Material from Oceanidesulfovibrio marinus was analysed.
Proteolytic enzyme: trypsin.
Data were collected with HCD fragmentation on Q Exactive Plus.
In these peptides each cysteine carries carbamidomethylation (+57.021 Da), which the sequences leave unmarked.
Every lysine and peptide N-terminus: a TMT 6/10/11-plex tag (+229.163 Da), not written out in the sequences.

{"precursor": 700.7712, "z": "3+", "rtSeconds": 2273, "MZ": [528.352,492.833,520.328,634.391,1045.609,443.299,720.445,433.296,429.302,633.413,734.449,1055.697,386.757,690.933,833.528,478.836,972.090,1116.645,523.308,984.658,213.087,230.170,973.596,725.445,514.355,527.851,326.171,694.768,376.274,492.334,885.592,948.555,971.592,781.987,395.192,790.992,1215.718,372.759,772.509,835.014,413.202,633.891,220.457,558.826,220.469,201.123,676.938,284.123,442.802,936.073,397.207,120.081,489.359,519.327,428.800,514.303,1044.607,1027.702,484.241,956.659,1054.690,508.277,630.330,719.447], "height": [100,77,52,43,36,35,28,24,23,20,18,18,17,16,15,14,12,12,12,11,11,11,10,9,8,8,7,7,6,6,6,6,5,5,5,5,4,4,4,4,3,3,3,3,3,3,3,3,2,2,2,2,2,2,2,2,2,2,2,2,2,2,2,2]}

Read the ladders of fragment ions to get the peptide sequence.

Since the precursor at m/z 700.7712 has charge 3+, its neutral mass is 2099.292 Da.

y ions, from the C-terminus, starting at water plus a proton (19.018):
y1 376.274: +357.256 = K(+229.16)
y2 433.296: +57.022 = G
y3 520.328: +87.032 = S
y4 633.413: +113.085 = L/I
y5 720.445: +87.032 = S
y6 833.528: +113.083 = L/I
y7 948.555: +115.027 = D
y8 1045.609: +97.054 = P
y9 1116.645: +71.036 = A
y10 1215.718: +99.073 = V
From the final y ion to the full peptide (MH+): 884.58 = a gap (residues unknown)

From the N-terminus, the b series, with one proton (1.007) as its origin:
b? 772.509: +771.502 = a gap (residues unknown)
b? 885.592: +113.083 = L/I
b? 984.658: +99.066 = V
b? 1055.697: +71.039 = A

These singly charged ions give only part of the sequence: [gap 771.502]LVAPDLSLSGK. I and L are not distinguished.

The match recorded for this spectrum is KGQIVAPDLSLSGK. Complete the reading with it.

771.502: (tmt)-K(tmt)GQ, 771.501 by calculation
The whole peptide comes to 2099.292 Da, against 2099.292 measured.

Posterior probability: 99%
Peak assignments:
  376.274 y1+
  433.296 y2+
  520.328 y3+
  633.413 y4+
  720.445 y5+
  833.528 y6+
  948.555 y7+
  1045.609 y8+
  523.308 y8++
  1116.645 y9+
  558.826 y9++
  1215.718 y10+
  772.509 b3+
  386.757 b3++
  885.592 b4+
  443.299 b4++
  984.658 b5+
  492.833 b5++
  1055.697 b6+
  528.352 b6++
  634.391 b8++
  690.933 b9++
  734.449 b10++
  790.992 b11++
  514.303 y8-H2O++
  725.445 b10-H2O++
  781.987 b11-H2O++
  956.659 a5+
  1027.702 a6+
  694.768 p-H2O+++
  201.123 int LS
  213.087 int PD
  284.123 int APD
  326.171 int PDL
  397.207 int APDL
  413.202 int PDLS
  230.170 tag ion